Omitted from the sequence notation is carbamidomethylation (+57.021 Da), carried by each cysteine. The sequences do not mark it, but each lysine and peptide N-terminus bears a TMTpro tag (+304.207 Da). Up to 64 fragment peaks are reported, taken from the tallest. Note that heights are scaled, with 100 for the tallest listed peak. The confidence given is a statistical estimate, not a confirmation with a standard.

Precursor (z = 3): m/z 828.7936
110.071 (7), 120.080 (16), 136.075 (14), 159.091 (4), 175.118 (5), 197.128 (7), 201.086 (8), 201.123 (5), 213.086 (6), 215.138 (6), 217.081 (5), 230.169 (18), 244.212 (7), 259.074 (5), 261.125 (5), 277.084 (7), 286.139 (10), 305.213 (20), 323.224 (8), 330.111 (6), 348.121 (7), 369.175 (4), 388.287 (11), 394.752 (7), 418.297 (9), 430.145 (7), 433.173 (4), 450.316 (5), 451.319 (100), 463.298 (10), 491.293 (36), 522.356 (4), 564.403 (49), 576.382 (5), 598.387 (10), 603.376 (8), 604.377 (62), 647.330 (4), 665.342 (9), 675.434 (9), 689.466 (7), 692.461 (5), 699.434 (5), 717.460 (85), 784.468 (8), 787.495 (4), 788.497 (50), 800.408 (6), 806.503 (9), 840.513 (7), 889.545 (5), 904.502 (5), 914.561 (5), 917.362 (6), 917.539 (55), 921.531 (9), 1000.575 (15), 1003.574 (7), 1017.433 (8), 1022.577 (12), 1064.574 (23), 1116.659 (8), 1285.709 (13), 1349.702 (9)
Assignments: {"451.319": "y1+", "564.403": "y2+", "692.461": "y3+", "806.503": "y4+", "921.531": "y5+", "1022.577": "y6+", "491.293": "b1+", "604.377": "b2+", "717.460": "b3+", "788.497": "b4+", "917.539": "b5+", "1064.574": "b6+", "1349.702": "b9+", "675.434": "y3-NH3+", "904.502": "y5-NH3+", "1000.575": "b6-CH4SO+", "1285.709": "b9-CH4SO+", "463.298": "a1+", "576.382": "a2+", "689.466": "a3+", "889.545": "a5+", "197.128": "int. LT-H2O", "201.086": "int. AE", "215.138": "int. LT", "217.081": "int. TD", "259.074": "int. EM[Oxidation]-H2O", "261.125": "int. M[Oxidation]L", "277.084": "int. EM[Oxidation]", "286.139": "int. LGD", "330.111": "int. AEM[Oxidation]-H2O", "348.121": "int. AEM[Oxidation]", "433.173": "int. M[Oxidation]LGD", "159.091": "W immonium", "305.213": "tag ion"}
Matches:
#1 WLLAEM[Oxidation]LGDLTDNQLK, 99%
Mods: oxidation on M6 | Explained intensity: 74% | Bonds covered: 13 of 15 | Organism: Mus musculus | Measured neutral mass: 2483.359 Da

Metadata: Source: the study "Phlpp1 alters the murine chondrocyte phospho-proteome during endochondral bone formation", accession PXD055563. The analysed material came from Mus musculus. Sample details: material: chondrocytes; extract: total protein (unenriched); fraction: 12. The proteins had been digested by trypsin. Acquisition was done on Orbitrap Fusion Lumos.